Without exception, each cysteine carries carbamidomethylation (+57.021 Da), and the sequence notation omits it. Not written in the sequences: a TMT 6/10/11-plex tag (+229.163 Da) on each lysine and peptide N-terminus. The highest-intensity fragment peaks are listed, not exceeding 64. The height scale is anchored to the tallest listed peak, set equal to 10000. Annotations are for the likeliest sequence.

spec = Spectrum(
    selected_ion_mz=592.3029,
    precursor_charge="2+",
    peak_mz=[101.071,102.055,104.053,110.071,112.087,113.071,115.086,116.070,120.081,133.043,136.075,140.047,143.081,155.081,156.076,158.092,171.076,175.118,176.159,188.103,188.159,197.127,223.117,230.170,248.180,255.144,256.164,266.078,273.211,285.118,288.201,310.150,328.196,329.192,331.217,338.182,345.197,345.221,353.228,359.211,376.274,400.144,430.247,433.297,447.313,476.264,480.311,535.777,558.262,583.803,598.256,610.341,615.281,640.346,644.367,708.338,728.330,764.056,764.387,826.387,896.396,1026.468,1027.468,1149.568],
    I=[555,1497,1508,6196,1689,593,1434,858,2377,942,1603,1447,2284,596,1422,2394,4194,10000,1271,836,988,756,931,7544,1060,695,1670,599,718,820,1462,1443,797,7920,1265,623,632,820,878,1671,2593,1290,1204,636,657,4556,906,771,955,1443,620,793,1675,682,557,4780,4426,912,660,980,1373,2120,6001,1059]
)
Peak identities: 175.118 y1, 230.170 tag ion, 708.338 b4, 476.264 y4, 158.092 y1-NH3, 112.087 immonium R-NH3, 359.211 b1, 136.075 immonium Y, 104.053 immonium M, 102.055 immonium E, 288.201 y2, 896.396 b6, 331.217 a1, 430.247 b2, 345.221 y3, 328.196 y3-NH3
Hits:
#1 EAYDMGIR, 99%
Elemental formula: C48[13C]4H83N12[15N]O16S | Calculated mass: 1182.5906 Da | Intensity explained: 37% | Bond coverage: 6 of 7 | Source protein: Hcy-binding domain-containing protein (NEMVEDRAFT_v1g236455, A7RLS1) | Protein positions: 281-288 | Neutral mass: 1182.591 Da | Order not shown by the fragments: Y3-D4

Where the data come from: Organism of origin: Nematostella vectensis. The protease here was trypsin. The instrument in this experiment was Q Exactive.